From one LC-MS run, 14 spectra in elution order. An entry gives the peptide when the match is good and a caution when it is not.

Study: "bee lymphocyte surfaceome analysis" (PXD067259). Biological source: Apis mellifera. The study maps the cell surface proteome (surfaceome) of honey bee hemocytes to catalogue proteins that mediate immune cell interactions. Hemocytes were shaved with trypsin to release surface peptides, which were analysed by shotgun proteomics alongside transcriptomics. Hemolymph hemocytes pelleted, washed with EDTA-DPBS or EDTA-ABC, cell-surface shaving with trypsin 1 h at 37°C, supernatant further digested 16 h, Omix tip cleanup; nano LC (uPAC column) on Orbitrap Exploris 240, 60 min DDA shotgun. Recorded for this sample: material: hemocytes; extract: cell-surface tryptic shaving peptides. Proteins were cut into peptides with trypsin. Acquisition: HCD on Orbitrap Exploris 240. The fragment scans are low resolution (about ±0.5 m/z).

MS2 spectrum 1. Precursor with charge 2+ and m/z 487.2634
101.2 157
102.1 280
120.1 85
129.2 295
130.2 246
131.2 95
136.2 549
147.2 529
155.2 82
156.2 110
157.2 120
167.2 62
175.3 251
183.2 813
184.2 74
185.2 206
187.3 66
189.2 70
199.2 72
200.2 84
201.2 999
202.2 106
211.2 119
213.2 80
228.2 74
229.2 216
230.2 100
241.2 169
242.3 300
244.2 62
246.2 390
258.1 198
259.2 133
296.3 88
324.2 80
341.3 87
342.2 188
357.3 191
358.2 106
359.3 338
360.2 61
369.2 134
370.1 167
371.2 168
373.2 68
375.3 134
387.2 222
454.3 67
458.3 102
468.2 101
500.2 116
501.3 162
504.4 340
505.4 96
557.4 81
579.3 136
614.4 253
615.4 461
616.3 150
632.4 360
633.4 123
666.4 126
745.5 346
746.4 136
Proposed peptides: {"EVIQEEVK": "near certain, 99%"}
Share of listed intensity explained: 47%
Backbone bonds with an ion: 6 of 7
Assigned peaks:
- a1, 102.1
- y1-H2O, 129.2
- y1, 147.2
- a2, 201.2
- b2-H2O, 211.2
- y2-H2O, 228.2
- b2, 229.2
- y2, 246.2
- b3-H2O, 324.2
- b3, 342.2
- y3-H2O, 357.3
- y6^2, 373.2
- y3, 375.3
- y4, 504.4
- y4 iso1, 505.4
- y5-H2O, 614.4
- y5-NH3, 615.4
- y5-NH3 iso1, 616.3
- y5, 632.4
- y5 iso1, 633.4
- y6, 745.5
- y6 iso1, 746.4

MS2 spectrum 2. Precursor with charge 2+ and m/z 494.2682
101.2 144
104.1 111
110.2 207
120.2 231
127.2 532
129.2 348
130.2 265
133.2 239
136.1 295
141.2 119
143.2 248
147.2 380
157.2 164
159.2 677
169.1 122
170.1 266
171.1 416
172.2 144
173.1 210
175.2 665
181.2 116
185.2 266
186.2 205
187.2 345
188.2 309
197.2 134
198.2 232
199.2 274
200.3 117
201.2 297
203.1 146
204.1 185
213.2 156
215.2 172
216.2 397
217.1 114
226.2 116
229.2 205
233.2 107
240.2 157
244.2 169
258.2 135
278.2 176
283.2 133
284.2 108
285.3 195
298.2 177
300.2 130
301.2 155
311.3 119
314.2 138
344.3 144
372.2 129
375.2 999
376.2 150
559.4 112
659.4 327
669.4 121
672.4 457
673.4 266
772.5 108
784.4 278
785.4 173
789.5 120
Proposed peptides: {"NTIGNIPMK": "near certain, 99%"}
Share of listed intensity explained: 25%
Backbone bonds with an ion: 5 of 8
Assigned peaks:
- Imm-M, 104.1
- y1-H2O, 129.2
- y1, 147.2
- b2-H2O, 198.2
- b2-NH3, 199.2
- b2, 216.2
- y2, 278.2
- a3, 301.2
- b3-H2O, 311.3
- y3, 375.2
- y3 iso1, 376.2
- y6, 659.4
- y7, 772.5

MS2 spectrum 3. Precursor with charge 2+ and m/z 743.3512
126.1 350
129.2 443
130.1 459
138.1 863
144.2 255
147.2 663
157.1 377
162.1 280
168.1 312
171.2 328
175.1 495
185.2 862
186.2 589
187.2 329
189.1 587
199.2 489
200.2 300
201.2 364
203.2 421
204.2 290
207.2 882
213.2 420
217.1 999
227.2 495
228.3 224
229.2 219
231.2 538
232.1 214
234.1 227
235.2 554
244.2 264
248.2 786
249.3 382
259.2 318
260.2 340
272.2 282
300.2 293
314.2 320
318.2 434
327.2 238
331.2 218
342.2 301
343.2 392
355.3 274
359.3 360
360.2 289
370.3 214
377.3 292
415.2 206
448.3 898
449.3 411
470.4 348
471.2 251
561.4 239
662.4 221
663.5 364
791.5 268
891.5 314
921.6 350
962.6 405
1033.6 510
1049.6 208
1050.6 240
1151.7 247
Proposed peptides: {"FSTTEEETIAETK": "near certain, 99%"}
Share of listed intensity explained: 27%
Backbone bonds with an ion: 9 of 12
Assigned peaks:
- y1-H2O, 129.2
- y1, 147.2
- a2, 207.2
- b2-H2O, 217.1
- b2, 235.2
- y2, 248.2
- b3-H2O, 318.2
- y3, 377.3
- y4, 448.3
- y5, 561.4
- y6, 662.4
- y7, 791.5
- y9, 1049.6

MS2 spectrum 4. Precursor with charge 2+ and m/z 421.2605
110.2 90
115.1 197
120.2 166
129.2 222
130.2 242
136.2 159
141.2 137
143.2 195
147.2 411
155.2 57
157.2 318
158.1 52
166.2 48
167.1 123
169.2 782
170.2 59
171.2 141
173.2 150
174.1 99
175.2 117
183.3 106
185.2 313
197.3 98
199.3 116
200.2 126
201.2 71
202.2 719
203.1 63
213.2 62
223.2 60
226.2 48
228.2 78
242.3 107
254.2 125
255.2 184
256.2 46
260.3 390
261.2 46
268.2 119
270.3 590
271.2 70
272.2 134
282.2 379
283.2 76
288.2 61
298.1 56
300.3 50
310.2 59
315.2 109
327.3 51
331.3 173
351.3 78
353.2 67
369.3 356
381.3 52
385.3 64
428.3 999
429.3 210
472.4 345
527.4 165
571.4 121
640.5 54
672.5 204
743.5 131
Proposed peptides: {"SNLVPAIK": "near certain, 99%"}
Share of listed intensity explained: 34%
Backbone bonds with an ion: 6 of 7
Assigned peaks:
- y1-H2O, 129.2
- y1-NH3, 130.2
- y1, 147.2
- b2, 202.2
- y2-H2O, 242.3
- y2, 260.3
- b3-NH3, 298.1
- b3, 315.2
- y3, 331.3
- y4, 428.3
- y4 iso1, 429.3
- y5, 527.4
- y6, 640.5

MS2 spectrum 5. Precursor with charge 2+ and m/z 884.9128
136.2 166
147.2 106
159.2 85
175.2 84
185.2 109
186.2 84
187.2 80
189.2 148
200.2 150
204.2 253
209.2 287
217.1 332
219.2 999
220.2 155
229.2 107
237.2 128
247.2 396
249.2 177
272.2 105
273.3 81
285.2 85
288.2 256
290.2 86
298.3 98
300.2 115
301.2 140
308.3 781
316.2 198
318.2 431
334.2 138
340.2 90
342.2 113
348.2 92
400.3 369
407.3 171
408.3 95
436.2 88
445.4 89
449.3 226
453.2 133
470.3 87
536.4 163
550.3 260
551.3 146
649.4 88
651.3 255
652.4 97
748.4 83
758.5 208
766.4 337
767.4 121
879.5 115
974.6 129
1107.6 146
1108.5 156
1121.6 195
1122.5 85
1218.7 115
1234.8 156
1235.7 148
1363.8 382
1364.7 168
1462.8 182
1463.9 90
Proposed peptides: {"FVSEAQNNIDTTMNGK": "near certain, 99%"}
Share of listed intensity explained: 40%
Backbone bonds with an ion: 11 of 15
Assigned peaks:
- y1, 147.2
- y2, 204.2
- a2, 219.2
- b2-H2O, 229.2
- b2, 247.2
- y3-H2O, 300.2
- y3-NH3, 301.2
- b3-H2O, 316.2
- y3, 318.2
- b3, 334.2
- y4, 449.3
- y5, 550.3
- y6, 651.3
- y6 iso1, 652.4
- a7 or y7-H2O, 748.4
- b7-H2O, 758.5
- y7, 766.4
- y7 iso1, 767.4
- y8, 879.5
- y10, 1107.6

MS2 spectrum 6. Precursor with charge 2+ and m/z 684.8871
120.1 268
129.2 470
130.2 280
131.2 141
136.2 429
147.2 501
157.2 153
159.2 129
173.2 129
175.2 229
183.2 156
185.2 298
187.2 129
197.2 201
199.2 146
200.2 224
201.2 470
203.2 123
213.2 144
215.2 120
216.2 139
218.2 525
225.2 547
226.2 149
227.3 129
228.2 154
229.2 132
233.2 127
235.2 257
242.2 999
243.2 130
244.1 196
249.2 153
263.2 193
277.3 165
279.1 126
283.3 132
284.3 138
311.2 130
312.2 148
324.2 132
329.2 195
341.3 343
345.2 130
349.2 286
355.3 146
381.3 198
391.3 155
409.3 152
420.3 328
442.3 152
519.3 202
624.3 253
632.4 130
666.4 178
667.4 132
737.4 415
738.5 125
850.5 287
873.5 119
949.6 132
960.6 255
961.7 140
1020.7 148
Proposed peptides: {"IASHSQLIVAMAK": "near certain, 99%"}
Share of listed intensity explained: 40%
Backbone bonds with an ion: 10 of 12
Assigned peaks:
- y1-H2O, 129.2
- y1, 147.2
- a2, 157.2
- b2, 185.2
- y2-H2O, 200.2
- y2, 218.2
- a3, 244.1
- y3, 349.2
- a4, 381.3
- b4-H2O, 391.3
- b4, 409.3
- y4, 420.3
- y5, 519.3
- b6, 624.3
- y6, 632.4
- b7, 737.4
- b7 iso1, 738.5
- b8, 850.5
- y8, 873.5
- b9, 949.6
- y9, 960.6
- y9 iso1, 961.7
- b10, 1020.7

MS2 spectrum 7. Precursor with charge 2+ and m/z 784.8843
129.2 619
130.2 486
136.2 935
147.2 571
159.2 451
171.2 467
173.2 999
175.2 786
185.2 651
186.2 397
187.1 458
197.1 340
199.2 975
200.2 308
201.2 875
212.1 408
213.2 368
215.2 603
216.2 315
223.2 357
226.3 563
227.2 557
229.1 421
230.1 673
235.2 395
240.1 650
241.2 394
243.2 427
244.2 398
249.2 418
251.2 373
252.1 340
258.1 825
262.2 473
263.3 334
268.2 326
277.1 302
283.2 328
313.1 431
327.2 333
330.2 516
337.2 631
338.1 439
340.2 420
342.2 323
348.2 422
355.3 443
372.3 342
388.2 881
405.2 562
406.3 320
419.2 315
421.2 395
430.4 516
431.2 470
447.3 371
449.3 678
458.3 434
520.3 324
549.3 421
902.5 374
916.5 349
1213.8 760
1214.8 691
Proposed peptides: {"QEFAIASAQEM[+15.9949]LSK": "toss-up, 60%"}
Assigned peaks:
- y1, 147.2
- a2, 230.1
- b2-H2O, 240.1
- b2, 258.1
- b3, 405.2
- b4-H2O, 458.3

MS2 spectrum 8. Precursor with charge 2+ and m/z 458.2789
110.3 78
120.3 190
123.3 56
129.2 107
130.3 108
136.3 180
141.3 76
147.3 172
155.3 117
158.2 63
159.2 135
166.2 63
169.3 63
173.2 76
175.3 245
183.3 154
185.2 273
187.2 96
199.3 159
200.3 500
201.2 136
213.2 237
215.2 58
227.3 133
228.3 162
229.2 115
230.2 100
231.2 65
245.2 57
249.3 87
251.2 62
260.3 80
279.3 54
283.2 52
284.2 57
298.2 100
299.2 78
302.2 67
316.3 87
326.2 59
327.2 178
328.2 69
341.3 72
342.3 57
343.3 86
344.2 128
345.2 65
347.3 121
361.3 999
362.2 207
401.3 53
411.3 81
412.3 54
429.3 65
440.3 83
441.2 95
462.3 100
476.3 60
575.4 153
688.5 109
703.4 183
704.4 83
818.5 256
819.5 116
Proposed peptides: {"NIVIDTIK": "very likely, 95%"}
Share of listed intensity explained: 33%
Backbone bonds with an ion: 6 of 7
Assigned peaks:
- y1-H2O, 129.2
- y1, 147.3
- a2, 200.3
- b2, 228.3
- y2, 260.3
- b3, 327.2
- y3-H2O, 343.3
- y3, 361.3
- y3 iso1, 362.2
- b4, 440.3
- y4, 476.3
- y6, 688.5

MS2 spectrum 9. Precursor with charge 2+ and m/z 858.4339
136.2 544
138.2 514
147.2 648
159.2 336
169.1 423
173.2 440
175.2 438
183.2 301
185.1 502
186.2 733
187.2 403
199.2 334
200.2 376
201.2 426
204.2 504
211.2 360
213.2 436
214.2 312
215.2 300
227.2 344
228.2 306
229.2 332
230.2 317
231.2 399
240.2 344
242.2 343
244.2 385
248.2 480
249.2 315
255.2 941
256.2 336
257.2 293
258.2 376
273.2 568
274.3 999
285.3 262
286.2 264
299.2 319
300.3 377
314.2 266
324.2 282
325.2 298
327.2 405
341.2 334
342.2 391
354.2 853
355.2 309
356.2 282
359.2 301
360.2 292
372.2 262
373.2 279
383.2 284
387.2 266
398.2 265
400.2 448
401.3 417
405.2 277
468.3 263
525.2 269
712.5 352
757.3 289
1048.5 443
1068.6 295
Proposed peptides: {"GQSVIVSM[+15.9949]ADHVLDTK": "very likely, 90%"}
Share of listed intensity explained: 22%
Backbone bonds with an ion: 6 of 15
Assigned peaks:
- y1, 147.2
- b2-NH3, 169.1
- b2, 186.2
- y2, 248.2
- b3-H2O, 255.2
- b3, 273.2
- b4-H2O, 354.2
- b4, 372.2
- b5-NH3, 468.3
- y6, 712.5

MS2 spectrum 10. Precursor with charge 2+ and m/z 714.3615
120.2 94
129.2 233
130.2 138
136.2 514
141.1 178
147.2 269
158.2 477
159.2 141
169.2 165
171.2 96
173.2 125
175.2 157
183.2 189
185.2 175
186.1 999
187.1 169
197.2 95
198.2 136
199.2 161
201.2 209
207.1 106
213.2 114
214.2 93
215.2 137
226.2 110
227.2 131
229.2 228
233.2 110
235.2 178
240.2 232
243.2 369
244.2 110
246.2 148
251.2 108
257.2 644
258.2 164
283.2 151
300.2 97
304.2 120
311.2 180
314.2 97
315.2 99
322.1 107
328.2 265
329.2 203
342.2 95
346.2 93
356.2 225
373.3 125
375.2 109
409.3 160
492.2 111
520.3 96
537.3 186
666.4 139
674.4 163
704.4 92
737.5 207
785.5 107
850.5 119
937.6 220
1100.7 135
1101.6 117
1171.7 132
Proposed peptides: {"NAAAYSIAEQYVK": "near certain, 99%"}
Share of listed intensity explained: 50%
Backbone bonds with an ion: 11 of 12
Assigned peaks:
- Imm-Y, 136.2
- y1, 147.2
- a2, 158.2
- b2-NH3, 169.2
- b2, 186.1
- a3 or y2-NH3, 229.2
- b3-NH3, 240.2
- y2, 246.2
- b3, 257.2
- a4, 300.2
- b4-NH3, 311.2
- b4, 328.2
- y3, 409.3
- y4, 537.3
- y5, 666.4
- b7-NH3, 674.4
- y6, 737.5
- y7, 850.5
- y8, 937.6
- y9, 1100.7
- y9 iso1, 1101.6
- y10, 1171.7

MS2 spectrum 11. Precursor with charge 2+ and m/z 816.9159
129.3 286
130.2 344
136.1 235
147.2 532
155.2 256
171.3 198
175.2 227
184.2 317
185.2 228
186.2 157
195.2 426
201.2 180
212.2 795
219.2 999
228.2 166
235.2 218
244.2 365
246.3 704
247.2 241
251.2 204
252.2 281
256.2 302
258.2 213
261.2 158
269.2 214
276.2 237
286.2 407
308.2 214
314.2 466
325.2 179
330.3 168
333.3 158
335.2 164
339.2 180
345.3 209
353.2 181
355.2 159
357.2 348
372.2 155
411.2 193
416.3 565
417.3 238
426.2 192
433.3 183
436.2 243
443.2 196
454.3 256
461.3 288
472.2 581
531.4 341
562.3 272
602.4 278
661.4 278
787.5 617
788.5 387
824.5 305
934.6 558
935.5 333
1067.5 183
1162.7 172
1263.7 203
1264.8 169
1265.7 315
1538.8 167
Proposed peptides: {"NPGTTDLFGQADAVVK": "near certain, 99%"}
Share of listed intensity explained: 46%
Backbone bonds with an ion: 12 of 15
Assigned peaks:
- y1-H2O, 129.3
- y1-NH3, 130.2
- y1, 147.2
- a2, 184.2
- b2-NH3, 195.2
- b2, 212.2
- y2-H2O, 228.2
- y2, 246.3
- b3-H2O, 251.2
- b3-NH3, 252.2
- b3, 269.2
- y3, 345.3
- b4-NH3, 353.2
- y4, 416.3
- a5, 443.2
- b5-NH3, 454.3
- y5, 531.4
- y6, 602.4
- y8, 787.5
- y8 iso1, 788.5
- y9, 934.6
- y9 iso1, 935.5
- y11, 1162.7
- y12, 1263.7
- y12 iso1, 1264.8

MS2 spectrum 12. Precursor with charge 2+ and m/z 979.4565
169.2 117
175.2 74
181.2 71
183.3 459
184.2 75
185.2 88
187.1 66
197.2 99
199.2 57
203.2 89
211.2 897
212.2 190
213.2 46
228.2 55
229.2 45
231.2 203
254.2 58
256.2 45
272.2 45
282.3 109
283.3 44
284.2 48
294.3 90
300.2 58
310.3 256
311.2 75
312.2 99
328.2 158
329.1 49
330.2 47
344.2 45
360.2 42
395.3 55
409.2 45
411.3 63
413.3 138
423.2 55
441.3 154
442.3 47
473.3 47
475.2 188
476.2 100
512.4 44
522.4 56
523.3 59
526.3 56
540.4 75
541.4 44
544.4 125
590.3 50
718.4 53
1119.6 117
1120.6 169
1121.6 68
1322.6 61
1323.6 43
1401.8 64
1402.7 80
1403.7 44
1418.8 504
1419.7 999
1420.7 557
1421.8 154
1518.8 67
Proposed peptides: {"TEPLVPSDSWQQDWNR": "near certain, 99%"}
Share of listed intensity explained: 29%
Backbone bonds with an ion: 9 of 15
Assigned peaks:
- y1, 175.2
- a2, 203.2
- b2, 231.2
- y2-NH3, 272.2
- a3, 300.2
- b3-H2O, 310.3
- b3, 328.2
- a4, 413.3
- b4-H2O, 423.2
- b4, 441.3
- b4 iso1, 442.3
- y3, 475.2
- a5, 512.4
- b5-H2O, 522.4
- b5-NH3, 523.3
- b5, 540.4
- y4, 590.3
- y5, 718.4
- y8, 1119.6
- y11, 1418.8

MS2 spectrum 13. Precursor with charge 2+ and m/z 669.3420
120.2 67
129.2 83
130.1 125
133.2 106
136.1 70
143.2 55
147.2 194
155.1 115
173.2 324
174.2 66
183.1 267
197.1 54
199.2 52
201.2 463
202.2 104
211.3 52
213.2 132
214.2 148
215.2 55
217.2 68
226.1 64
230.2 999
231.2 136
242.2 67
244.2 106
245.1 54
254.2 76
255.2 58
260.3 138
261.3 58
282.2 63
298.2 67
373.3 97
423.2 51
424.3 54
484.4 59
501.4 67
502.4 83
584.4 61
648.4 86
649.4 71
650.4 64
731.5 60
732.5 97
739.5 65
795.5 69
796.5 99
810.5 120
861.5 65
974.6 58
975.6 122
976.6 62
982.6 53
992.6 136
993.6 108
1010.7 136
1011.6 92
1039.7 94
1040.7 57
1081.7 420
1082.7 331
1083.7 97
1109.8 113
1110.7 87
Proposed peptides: {"EAVNEFM[+15.9949]QLLK": "near certain, 99%"}
Share of listed intensity explained: 28%
Backbone bonds with an ion: 7 of 10
Assigned peaks:
- Imm-F, 120.2
- y1-H2O, 129.2
- y1-NH3, 130.1
- y1, 147.2
- a2, 173.2
- b2-H2O, 183.1
- b2, 201.2
- y2-H2O, 242.2
- y2, 260.3
- b3-H2O, 282.2
- y3, 373.3
- y4-NH3, 484.4
- y4, 501.4
- y5, 648.4
- y6, 795.5

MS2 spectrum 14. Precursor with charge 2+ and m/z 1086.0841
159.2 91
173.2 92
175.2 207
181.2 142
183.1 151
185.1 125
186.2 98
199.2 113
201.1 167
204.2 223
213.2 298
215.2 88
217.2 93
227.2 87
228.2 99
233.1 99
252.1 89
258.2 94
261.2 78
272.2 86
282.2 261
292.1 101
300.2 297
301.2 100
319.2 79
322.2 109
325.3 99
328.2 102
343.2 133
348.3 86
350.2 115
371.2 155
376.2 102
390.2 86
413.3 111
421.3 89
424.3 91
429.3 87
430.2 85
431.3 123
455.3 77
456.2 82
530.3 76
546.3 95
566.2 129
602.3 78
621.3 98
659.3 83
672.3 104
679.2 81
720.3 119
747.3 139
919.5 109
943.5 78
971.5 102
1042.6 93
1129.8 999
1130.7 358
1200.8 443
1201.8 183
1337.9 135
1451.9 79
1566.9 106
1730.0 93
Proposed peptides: {"VTVAAYDNHAPIAQVSIVFR": "near certain, 99%"}
Share of listed intensity explained: 55%
Backbone bonds with an ion: 14 of 19
Assigned peaks:
- a2, 173.2
- y1, 175.2
- b2-H2O, 183.1
- b2, 201.1
- a3, 272.2
- b3-H2O, 282.2
- b3, 300.2
- y2, 322.2
- a4, 343.2
- b4, 371.2
- y3, 421.3
- b5-H2O, 424.3
- y5, 621.3
- b7 or y6, 720.3
- y8, 919.5
- a9, 943.5
- b9, 971.5
- b10, 1042.6
- y10, 1129.8
- y10 iso1, 1130.7
- y11, 1200.8
- y11 iso1, 1201.8
- y12, 1337.9
- y13, 1451.9
- y14, 1566.9
- y15, 1730.0